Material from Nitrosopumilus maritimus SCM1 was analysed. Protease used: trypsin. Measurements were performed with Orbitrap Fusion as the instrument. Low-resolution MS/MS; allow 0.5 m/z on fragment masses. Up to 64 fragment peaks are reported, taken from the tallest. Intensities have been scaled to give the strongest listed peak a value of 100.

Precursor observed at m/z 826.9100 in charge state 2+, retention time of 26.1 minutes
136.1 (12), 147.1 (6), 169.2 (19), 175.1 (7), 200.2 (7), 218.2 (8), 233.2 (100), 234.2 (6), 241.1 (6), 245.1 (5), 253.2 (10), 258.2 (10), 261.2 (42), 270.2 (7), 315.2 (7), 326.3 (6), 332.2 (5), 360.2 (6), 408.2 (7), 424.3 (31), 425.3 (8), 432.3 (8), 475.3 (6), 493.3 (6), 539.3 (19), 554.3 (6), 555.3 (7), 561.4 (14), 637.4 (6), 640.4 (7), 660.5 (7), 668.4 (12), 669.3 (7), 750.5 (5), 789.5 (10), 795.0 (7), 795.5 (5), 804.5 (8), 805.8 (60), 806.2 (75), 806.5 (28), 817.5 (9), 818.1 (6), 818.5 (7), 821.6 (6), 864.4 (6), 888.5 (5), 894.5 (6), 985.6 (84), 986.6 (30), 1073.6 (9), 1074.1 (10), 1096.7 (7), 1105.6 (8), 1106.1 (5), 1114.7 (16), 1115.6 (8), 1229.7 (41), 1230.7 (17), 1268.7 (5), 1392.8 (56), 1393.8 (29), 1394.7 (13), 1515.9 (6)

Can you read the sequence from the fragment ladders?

Neutral mass 1651.805 Da (precursor m/z 826.9100, 2+).

y ions in order from the C-terminus, measured from water plus a proton (19.018):
y1 147.1: +128.1 = K/Q
y2 218.2: +71.1 = A
y4 432.3: +214.1 = tentatively D + V, or L/I + T, order unknown
y5 561.4: +129.1 = E
y6 660.5: +99.1 = V
y7 789.5: +129.0 = E
y8 888.5: +99.0 = V
y9 985.6: +97.1 = P
y10 1114.7: +129.1 = E
y11 1229.7: +115.0 = D
y12 1392.8: +163.1 = Y
Delta mass, final y ion to intact peptide (MH+): 260.0 = tentatively E + M, or F + L/I, or L/I + M(+15.99), or P + Y, order unknown

b ladder, read from the N-terminal end, beginning with a proton (1.007):
b2 261.2: +260.2 = tentatively E + M, or F + L/I, or L/I + M(+15.99), or P + Y, order unknown
b3 424.3: +163.1 = Y
b4 539.3: +115.0 = D
b5 668.4: +129.1 = E
b7 864.4: +196.0 = tentatively P + V, order unknown

Sequence with mass gaps: [260.2 Da]YDEPVEVE[214.1 Da]A(K/Q).

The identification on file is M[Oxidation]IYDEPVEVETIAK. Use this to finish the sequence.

The gap of 260.2 is M[Oxidation]I, calculated 260.119.
The gap of 214.1 is TI, calculated 214.132.
The peptide's calculated mass is 1651.801 Da.

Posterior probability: 99%
Interpreted peaks: 233.2 [a2], 985.6 [y9], 1392.8 [y12], 261.2 [b2], 1229.7 [y11], 424.3 [b3], 986.6 [y9 M+1], 1393.8 [y12 M+1], 539.3 [b4], 1230.7 [y11 M+1], 1114.7 [y10], 561.4 [y5], 668.4 [b5], 136.1 [imm Y], 789.5 [y7], 218.2 [y2], 1115.6 [y10 M+1], 432.3 [y4], 425.3 [b3 M+1], 1096.7 [y10-18], 200.2 [y2-18], 660.5 [y6], 669.3 [b5 M+1], 640.4 [a5], 147.1 [y1], 818.1 [precursor-18^2], 864.4 [b7], 493.3 [y9^2], 888.5 [y8]